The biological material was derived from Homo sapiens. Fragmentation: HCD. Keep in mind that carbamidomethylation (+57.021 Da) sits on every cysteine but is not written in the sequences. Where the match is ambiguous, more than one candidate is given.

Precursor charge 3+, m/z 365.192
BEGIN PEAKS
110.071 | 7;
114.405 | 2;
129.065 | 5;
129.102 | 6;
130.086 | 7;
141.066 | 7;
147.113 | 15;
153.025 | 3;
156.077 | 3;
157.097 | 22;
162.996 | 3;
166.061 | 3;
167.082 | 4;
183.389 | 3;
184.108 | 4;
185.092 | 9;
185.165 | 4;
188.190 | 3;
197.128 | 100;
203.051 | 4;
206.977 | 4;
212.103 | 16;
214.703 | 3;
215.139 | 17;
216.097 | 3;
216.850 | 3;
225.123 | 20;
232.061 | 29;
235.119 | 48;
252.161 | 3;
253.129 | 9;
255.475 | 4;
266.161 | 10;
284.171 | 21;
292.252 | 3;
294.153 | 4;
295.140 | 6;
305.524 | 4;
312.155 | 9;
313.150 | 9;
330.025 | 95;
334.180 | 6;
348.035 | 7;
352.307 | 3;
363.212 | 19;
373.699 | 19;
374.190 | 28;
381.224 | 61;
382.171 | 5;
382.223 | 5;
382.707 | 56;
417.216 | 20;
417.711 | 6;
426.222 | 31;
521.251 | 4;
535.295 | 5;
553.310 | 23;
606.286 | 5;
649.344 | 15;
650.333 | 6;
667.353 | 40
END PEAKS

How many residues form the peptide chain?
Number of residues: 10.

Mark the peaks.
110.071 = immonium H, 129.102 = y1-H2O, 130.086 = y1-NH3, 147.113 = y1, 157.097 = int(SP-CO), 167.082 = int(SP-H2O), 184.108 = int(PN-CO), 185.092 = int(SP), 212.103 = int(PN), 215.139 = a2, 216.097 = int(NT), 225.123 = b2-H2O, 235.119 = int(PH), 255.475 = y7+++, 266.161 = y2-H2O, 284.171 = y2, 295.140 = int(PNT-H2O), 312.155 = b3-H2O, 313.150 = int(PNT), 334.180 = y6++, 363.212 = y3-H2O, 373.699 = y7-H2O++, 374.190 = y7-NH3++, 381.224 = y3, 382.707 = y7++, 417.216 = y8-H2O++, 417.711 = y8-NH3++, 426.222 = y8++, 535.295 = y5-H2O, 553.310 = y5, 649.344 = y6-H2O, 667.353 = y6

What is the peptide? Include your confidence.
ELSPNTAPHK, 99%